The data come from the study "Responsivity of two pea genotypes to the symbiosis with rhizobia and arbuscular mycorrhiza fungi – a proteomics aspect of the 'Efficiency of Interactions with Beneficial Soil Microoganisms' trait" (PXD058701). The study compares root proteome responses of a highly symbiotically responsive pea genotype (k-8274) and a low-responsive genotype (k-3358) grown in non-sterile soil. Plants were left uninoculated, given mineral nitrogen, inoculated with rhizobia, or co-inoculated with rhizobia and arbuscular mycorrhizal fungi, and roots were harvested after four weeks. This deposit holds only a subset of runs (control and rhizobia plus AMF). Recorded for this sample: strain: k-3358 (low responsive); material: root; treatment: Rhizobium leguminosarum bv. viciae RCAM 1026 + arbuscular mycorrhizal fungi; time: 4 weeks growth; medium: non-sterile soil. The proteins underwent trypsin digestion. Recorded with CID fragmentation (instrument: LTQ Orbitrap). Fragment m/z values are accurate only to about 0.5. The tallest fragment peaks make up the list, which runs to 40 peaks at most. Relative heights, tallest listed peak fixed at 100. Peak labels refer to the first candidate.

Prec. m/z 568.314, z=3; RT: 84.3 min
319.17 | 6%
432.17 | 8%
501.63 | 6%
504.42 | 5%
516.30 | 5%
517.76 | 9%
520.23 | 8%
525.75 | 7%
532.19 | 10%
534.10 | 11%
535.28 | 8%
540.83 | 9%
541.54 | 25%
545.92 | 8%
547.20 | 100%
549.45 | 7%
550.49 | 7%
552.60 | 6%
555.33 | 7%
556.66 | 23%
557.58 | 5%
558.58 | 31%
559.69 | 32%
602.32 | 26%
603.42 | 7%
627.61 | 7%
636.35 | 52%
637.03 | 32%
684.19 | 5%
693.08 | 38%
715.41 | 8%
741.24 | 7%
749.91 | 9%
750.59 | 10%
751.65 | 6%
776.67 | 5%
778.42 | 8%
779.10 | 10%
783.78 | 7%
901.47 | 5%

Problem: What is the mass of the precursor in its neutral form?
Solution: In daltons, 1701.920, from (m/z − 1.00728) × 3.

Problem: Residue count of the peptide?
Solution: It contains 16 residues.

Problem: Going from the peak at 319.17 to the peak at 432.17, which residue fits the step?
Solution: The residue mass of leucine or isoleucine (L/I) is 113.08, which matches the gap of 113.00.

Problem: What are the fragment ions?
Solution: y(5) (602.32); y(8) +GNK (901.47); y(10)²⁺ +LT (558.58); y(12)²⁺ +GV (636.35); y(13)²⁺ +I (693.08); y(14)²⁺ +N (749.91); y(15)²⁺ +G (778.42); b(3) +M(+15.99)GN (319.17); b(4) +I (432.17); b(15)²⁺ (779.10); y(5) isotope (603.42)

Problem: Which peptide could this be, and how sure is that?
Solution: M(+15.99)GNIGVLTGNKGEIRK
Posterior probability: 99%

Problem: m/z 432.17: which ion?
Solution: The ion b(4) gives the peak at m/z 432.17; it corresponds to the first 4 residues (MGNI), charge 1+.

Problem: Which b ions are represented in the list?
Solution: b3, b4 and b15.

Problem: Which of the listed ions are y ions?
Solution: y5, y8, y10, y12, y13, y14 and y15.